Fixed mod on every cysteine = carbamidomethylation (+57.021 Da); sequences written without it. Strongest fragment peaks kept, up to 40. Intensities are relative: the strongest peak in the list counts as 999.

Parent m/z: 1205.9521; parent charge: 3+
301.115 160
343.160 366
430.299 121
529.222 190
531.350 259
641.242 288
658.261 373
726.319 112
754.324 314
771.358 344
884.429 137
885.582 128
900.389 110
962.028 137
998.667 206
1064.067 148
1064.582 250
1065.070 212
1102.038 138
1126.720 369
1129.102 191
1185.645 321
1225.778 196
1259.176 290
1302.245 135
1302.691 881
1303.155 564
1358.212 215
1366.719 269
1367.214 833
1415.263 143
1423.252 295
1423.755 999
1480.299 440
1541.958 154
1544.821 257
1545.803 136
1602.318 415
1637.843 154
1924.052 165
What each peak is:
| m/z | ion |
|---|---|
| 301.115 | int. DNA |
| 343.160 | b3 |
| 430.299 | y4 |
| 529.222 | b5 |
| 531.350 | y5 |
| 641.242 | b6-NH3 |
| 658.261 | b6 |
| 754.324 | b7-NH3 |
| 771.358 | b7 |
| 884.429 | b8 |
| 885.582 | y8 |
| 962.028 | y17 2+ |
| 998.667 | y9 |
| 1064.067 | y19 2+ |
| 1126.720 | y10 |
| 1225.778 | y11 |
| 1358.212 | y24-NH3 2+ |
| 1366.719 | y24 2+ |
| 1367.214 | y24 2+ 13C |
| 1423.252 | y25 2+ |
Rank 1: IDNADELLESFLEGFHDESTQVQLQLLTAIVK (confidence 90%)
Mods: none
Calculated monoisotopic mass: 3614.8356 Da
Bond coverage: 13 of 31
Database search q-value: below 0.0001
Precursor neutral mass: 3614.834 Da

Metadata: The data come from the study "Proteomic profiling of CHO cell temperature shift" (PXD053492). Source species: Cricetulus griseus. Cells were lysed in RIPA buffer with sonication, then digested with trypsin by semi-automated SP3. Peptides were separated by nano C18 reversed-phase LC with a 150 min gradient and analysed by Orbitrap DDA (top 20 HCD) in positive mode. Conditions of this sample: strain: CHO-K1 (monoclonal antibody producing); material: cells; medium: SFM-II; treatment: 37 °C (no shift). The peptides result from digestion with trypsin. Fragmentation was carried out by HCD, with Orbitrap Eclipse as the instrument.